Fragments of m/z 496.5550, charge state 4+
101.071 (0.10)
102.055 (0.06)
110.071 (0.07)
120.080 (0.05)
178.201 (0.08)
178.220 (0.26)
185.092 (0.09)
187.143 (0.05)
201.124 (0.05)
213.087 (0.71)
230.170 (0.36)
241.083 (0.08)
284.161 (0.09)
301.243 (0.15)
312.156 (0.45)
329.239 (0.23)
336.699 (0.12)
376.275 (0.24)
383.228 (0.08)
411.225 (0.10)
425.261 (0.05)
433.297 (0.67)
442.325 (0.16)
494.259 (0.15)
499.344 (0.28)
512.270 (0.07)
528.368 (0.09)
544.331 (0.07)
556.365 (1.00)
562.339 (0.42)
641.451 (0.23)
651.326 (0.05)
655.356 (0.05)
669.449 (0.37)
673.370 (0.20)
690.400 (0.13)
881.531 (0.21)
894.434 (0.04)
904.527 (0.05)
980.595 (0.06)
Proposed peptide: [TMT6plex]-VLGGLPDVVTIQEGK[TMT6plex] (99%)
PTMs: a TMT 6/10/11-plex tag on the N-terminus and a TMT 6/10/11-plex tag on K15
Molecular formula: C84[13C]8H157N19[15N]2O26
Calculated monoisotopic mass: 1982.1818 Da
Precursor error: +4.6 ppm
Share of listed intensity explained: 86%
Cleavages seen: 12 of 14
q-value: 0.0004
Organism: Mus musculus
Order not fixed by the main ion series: P6-D7, T10-I11
Annotation:
m/z 101.071: imm(Q)
m/z 102.055: imm(E)
m/z 185.092: internal PD-28
m/z 201.124: internal VT
m/z 213.087: internal PD
m/z 230.170: tag ion
m/z 301.243: a1
m/z 312.156: internal PDV
m/z 329.239: b1
m/z 336.699: y4-18(2+)
m/z 376.275: y1
m/z 411.225: internal PDVV
m/z 433.297: y2
m/z 442.325: b2
m/z 499.344: b3
m/z 512.270: internal PDVVT
m/z 528.368: a4
m/z 544.331: y3-18
m/z 556.365: b4
m/z 562.339: y3
m/z 641.451: a5
m/z 669.449: b5
m/z 673.370: y4-17
m/z 690.400: y4
m/z 881.531: b7
m/z 904.527: y6
m/z 980.595: b8

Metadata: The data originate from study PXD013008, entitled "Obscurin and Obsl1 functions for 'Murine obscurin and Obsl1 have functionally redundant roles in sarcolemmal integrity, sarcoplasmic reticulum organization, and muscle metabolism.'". Species of origin: Mus musculus. Protease used: trypsin. MS2 spectra: HCD, acquired on LTQ Orbitrap Elite.